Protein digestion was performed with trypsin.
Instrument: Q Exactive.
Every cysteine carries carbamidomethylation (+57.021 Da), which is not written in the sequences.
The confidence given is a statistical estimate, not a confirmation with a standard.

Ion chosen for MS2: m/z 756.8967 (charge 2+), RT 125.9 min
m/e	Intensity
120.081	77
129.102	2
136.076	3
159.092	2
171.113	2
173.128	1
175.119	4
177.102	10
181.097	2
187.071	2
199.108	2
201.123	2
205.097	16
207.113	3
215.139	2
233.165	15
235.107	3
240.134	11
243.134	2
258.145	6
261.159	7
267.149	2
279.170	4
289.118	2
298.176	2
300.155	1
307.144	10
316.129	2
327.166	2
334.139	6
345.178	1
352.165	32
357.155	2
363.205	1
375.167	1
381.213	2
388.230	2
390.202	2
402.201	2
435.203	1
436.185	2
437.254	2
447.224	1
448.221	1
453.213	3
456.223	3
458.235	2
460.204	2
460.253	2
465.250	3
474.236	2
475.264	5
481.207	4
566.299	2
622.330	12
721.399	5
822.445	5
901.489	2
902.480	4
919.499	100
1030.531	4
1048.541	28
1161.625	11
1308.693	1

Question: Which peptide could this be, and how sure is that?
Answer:
#1 GFFIEPTVFSNVR [secure]

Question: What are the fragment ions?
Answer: 120.081: immonium F | 171.113: internal PT-CO | 173.128: internal TV-CO | 175.119: y1 | 177.102: a2 | 181.097: internal PT-H2O | 199.108: internal PT | 201.123: internal TV | 205.097: b2 | 207.113: internal FS-CO | 215.139: internal IE-CO | 233.165: internal FI-CO | 235.107: internal FS | 243.134: internal IE | 261.159: internal FI | 298.176: internal PTV | 352.165: b3 | 388.230: y3 | 390.202: internal FIE | 437.254: a4 | 448.221: internal VFSN | 458.235: y4-NH3 | 460.253: y8++ | 465.250: b4 | 475.264: y4 | 622.330: y5 | 721.399: y6 | 822.445: y7 | 901.489: y8-H2O | 902.480: y8-NH3 | 919.499: y8 | 1030.531: y9-H2O | 1048.541: y9 | 1161.625: y10 | 1308.693: y11

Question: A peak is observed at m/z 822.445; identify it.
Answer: That peak, m/z 822.445, is y7: the last 7 residues (TVFSNVR), charge 1+.

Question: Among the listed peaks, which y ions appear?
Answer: y1, y3, y4, y5, y6, y7, y8, y9, y10 and y11.